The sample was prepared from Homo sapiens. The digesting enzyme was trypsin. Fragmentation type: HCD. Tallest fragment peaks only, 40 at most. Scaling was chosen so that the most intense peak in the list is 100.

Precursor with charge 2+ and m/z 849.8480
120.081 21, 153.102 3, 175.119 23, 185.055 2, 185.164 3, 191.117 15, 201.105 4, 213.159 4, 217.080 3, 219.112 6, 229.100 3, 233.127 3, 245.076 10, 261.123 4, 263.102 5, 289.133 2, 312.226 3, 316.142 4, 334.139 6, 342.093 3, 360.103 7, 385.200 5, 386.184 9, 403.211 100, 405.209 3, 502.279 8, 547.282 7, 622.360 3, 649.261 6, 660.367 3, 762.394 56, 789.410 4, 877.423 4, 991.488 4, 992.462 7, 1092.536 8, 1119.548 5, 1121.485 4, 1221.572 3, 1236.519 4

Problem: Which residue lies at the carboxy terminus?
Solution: Residue: arginine (R).

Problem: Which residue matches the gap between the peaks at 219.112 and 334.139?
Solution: Observed 115.027, residue mass 115.027, matched to aspartate (D).

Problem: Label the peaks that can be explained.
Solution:
175.119 y1 +R
403.211 y3 +PM
502.279 y4 +V
762.394 y6 +PY
877.423 y7 +D
1121.485 y9 +ED
1236.519 y10 +D
219.112 b2 +AF
334.139 b3 +D
289.133 y2-NH3
385.200 y3-H2O
386.184 y3-NH3
201.105 b2-H2O
191.117 a2
217.080 DE-CO internal
229.100 PM internal
233.127 PY-CO internal
245.076 DE internal
261.123 PY internal
263.102 FD internal
342.093 DED-H2O internal
360.103 DED internal
120.081 imm. F

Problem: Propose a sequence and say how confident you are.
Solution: AFDEDEDDPYVPMR
Confidence: 99%

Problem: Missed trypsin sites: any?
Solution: The peptide contains none.